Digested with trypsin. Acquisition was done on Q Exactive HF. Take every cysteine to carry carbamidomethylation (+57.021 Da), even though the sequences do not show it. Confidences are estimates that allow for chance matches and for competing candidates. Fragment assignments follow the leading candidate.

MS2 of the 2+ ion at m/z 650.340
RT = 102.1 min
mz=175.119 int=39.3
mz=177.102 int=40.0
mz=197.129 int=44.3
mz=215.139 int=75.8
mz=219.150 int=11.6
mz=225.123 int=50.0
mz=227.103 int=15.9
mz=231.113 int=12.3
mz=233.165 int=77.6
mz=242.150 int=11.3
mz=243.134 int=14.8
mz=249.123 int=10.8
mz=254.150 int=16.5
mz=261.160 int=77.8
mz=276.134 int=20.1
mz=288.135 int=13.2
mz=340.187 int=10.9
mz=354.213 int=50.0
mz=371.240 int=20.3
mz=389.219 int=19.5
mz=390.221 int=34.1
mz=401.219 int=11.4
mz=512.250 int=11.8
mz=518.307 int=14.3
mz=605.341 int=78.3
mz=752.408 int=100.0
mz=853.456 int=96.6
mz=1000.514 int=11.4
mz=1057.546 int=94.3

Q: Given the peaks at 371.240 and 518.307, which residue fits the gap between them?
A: Taking the difference yields 147.067, in agreement with phenylalanine (F), residue mass 147.068.

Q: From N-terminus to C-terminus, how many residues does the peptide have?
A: Residue count: 11.

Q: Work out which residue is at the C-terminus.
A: Residue: arginine (R).

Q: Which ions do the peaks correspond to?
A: [(752.408, "y6"), (853.456, "y7"), (1057.546, "y9"), (605.341, "y5"), (215.139, "a2"), (354.213, "y3-NH3"), (225.123, "b2-H2O"), (197.129, "int. PV"), (175.119, "y1"), (371.240, "y3"), (243.134, "b2"), (518.307, "y4"), (231.113, "int. FT-H2O"), (249.123, "int. FT")]

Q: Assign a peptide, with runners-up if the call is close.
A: ELGFTFSFPVR
Conf.: confident, 99%
Alternative assignments: none

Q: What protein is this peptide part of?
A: Phosphotransferase (KK1_023826, A0A151TKA3), residues 171 to 181 (other genes whose proteins hold it: 1).

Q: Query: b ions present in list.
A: b2.

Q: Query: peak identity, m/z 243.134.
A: m/z 243.134 = b2; the first 2 residues (EL), charge 1+.